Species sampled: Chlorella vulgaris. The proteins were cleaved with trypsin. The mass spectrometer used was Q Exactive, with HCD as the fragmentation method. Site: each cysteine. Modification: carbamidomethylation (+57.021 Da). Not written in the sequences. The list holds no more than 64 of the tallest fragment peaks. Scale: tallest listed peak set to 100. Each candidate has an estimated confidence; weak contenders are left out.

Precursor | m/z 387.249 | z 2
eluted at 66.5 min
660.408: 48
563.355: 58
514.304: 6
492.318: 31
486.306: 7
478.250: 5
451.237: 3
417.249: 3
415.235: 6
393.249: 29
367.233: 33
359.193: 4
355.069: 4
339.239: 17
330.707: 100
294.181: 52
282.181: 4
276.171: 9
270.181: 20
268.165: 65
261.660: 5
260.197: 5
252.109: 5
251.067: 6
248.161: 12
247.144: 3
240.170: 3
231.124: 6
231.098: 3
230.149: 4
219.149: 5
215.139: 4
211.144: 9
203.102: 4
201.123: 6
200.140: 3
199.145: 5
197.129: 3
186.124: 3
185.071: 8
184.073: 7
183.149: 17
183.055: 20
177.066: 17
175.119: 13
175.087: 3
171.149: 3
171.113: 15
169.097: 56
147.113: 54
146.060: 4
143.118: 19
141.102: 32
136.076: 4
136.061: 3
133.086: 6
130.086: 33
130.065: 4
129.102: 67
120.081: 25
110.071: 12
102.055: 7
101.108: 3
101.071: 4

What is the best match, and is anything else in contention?
LPAVVFK
ID confidence: almost certain
Alternative assignments: -

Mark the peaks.
147.113 -> y1 | 294.181 -> y2 | 393.249 -> y3 | 492.318 -> y4 | 563.355 -> y5 | 660.408 -> y6 | 330.707 -> y6++ | 211.144 -> b2 | 282.181 -> b3 | 129.102 -> y1-H2O | 130.086 -> y1-NH3 | 276.171 -> y2-H2O | 183.149 -> a2 | 141.102 -> internal PA-CO | 143.118 -> internal AV-CO | 169.097 -> internal PA | 171.113 -> internal AV | 171.149 -> internal VV-CO | 199.145 -> internal VV | 219.149 -> internal VF-CO | 247.144 -> internal VF | 268.165 -> internal PAV | 270.181 -> internal AVV | 367.233 -> internal PAVV | 417.249 -> internal AVVF | 514.304 -> internal PAVVF | 101.108 -> K immonium | 120.081 -> F immonium

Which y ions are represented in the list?
y1, y2, y3, y4, y5 and y6.

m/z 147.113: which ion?
m/z: 147.113 | Ion: y1 | Description: the last residue (K), charge 1+

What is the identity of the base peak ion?
Ion: y6++. m/z: 330.707. Corresponds to the last 6 residues (PAVVFK), charge 2+.

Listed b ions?
b2 and b3.